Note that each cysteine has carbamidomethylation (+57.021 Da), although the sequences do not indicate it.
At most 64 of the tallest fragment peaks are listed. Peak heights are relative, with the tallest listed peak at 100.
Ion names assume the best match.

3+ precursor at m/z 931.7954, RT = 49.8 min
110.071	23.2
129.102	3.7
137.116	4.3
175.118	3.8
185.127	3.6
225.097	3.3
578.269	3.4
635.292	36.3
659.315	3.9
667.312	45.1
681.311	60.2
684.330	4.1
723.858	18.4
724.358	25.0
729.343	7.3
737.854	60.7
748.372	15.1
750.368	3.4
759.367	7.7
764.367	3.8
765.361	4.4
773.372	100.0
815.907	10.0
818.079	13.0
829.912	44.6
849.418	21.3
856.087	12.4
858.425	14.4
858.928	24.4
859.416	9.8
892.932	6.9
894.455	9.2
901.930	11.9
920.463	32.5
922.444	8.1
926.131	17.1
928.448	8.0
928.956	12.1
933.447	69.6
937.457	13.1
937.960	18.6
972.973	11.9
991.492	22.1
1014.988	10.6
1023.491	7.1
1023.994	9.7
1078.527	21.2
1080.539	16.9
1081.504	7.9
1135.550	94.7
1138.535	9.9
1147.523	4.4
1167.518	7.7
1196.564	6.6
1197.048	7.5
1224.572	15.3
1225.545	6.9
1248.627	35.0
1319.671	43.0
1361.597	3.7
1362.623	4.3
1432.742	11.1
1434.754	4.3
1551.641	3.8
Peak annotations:
175.118 y1
578.269 y6
635.292 y7
748.372 y8
849.418 y9
920.463 y10
991.492 y11
1078.527 y12
1135.550 y13
1248.627 y14
1319.671 y15
1432.742 y16
684.330 b6
1023.491 b10
1167.518 b12
1224.572 b13
1361.597 b14
681.311 b14++
737.854 b15++
773.372 b16++
829.912 b17++
858.425 b18++
901.930 b19++
937.457 b20++
972.973 b21++
667.312 b6-NH3
729.343 b15-NH3++
764.367 b16-H2O++
892.932 b19-H2O++
928.448 b20-H2O++
928.956 b20-NH3++
1014.988 b22-NH3++
1196.564 a13
185.127 internal-LA
110.071 immonium H
858.928 b18++ isotope
937.960 b20++ isotope
Call: LDDSPRGPGQGSGHLAIGSAATLGSGGMAR (confidence 99%)
Precursor error: +0.7 ppm
Intensity explained: 74%
Bond coverage: 16 of 29
Protein: Arf-GAP with coiled-coil, ANK repeat and PH domain-containing protein 1 (ACAP1, Q15027)
Location: 368-397
Organism: Homo sapiens
Measured neutral mass: 2792.364 Da

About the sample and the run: The sample under study is from Homo sapiens. Experimental condition: extract: whole proteome; method: triplex SILAC (light/medium/heavy), basic reversed-phase fractionation, Q Exactive; silac mix: light lenalidomide 1 uM, medium lenalidomide 10 uM, heavy DMSO; fraction: 08. Protease for the digest: trypsin. Fragmentation type: HCD.